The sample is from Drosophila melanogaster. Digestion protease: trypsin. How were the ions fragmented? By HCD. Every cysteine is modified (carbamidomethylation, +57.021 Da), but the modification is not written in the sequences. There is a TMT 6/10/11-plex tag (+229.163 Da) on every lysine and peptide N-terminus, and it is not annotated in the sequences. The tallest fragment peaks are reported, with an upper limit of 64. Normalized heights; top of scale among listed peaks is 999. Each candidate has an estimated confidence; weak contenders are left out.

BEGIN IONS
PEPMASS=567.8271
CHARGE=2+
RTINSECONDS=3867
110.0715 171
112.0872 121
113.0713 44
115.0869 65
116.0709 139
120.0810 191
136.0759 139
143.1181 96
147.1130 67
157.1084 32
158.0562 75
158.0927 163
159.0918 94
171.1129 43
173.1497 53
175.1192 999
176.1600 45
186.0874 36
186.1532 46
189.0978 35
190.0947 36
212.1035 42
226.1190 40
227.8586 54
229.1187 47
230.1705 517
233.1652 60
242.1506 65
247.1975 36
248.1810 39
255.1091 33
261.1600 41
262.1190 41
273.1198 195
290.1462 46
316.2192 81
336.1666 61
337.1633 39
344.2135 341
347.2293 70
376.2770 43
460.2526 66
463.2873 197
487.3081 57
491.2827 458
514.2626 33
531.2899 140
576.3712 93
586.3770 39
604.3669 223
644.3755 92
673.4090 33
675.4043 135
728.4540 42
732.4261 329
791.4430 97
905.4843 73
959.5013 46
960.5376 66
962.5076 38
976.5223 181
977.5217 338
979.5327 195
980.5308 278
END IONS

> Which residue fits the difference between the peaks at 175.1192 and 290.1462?
The residue mass of aspartate (D) is 115.0269, which matches the gap of 115.0270.

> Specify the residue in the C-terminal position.
It is arginine (R).

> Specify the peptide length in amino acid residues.
A total of 8 residues.

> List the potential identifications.
NFIAGIDR
Assignment confidence: high, 99%
Alternatives: -

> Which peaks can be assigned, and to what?
imm. R-NH3: 112.0872
imm. F: 120.0810
int(GI-CO): 143.1181
y1-H2O: 157.1084
y1-NH3: 158.0927
int(GI): 171.1129
y1: 175.1192
int(ID): 229.1187
intact tag: 230.1705
int(FI-CO): 233.1652
int(IAG): 242.1506
int(FI): 261.1600
y2-NH3: 273.1198
y2: 290.1462
a1: 316.2192
b1: 344.2135
y4: 460.2526
a2: 463.2873
b2: 491.2827
y5-NH3: 514.2626
y5: 531.2899
a3: 576.3712
b3: 604.3669
y6: 644.3755
b4: 675.4043
b5: 732.4261
y7: 791.4430
b7: 960.5376

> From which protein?
Enhancer of mRNA-decapping protein 4 homolog (Ge-1, Q9VKK1), residues 420 to 427.